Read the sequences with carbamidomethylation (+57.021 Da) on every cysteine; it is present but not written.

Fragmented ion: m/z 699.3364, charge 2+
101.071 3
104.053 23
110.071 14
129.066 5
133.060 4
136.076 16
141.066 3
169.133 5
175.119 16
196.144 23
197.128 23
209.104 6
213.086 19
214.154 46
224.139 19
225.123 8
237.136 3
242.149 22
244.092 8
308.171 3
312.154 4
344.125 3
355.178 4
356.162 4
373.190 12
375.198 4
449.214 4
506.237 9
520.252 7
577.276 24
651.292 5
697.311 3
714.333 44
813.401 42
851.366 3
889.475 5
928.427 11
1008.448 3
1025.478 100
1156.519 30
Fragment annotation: 1025.478 is y9+, 214.154 is a2+, 714.333 is y6+, 813.401 is y7+, 1156.519 is y10+, 577.276 is y5+, 104.053 is imm(M), 242.149 is b2+, 224.139 is b2-H2O+, 213.086 is int(PD), 175.119 is y1+, 110.071 is imm(H), 373.190 is b3+, 928.427 is y8+, 506.237 is y4+, 225.123 is b2-NH3+, 520.252 is int(PDVHA), 209.104 is int(HA), 651.292 is int(PDVHAM), 449.214 is int(PDVH), 355.178 is b3-H2O+, 312.154 is int(PDV), 375.198 is y3+, 356.162 is b3-NH3+, 101.071 is a1+, 344.125 is int(MPD), 1008.448 is y9-NH3+, 237.136 is int(VH), 308.171 is int(VHA), 697.311 is y6-NH3+
Match: QLMPDVHAMAER
Confidence in the match: firm
Other contenders: none close
Mods: none; Chemical formula: C58H96N18O18S2; Mass error: -0.6 ppm

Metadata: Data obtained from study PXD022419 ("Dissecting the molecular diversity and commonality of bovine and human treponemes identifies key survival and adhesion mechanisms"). Conditions of this sample: material: cell pellet. The digesting enzyme was trypsin. Acquisition instrument: Q Exactive.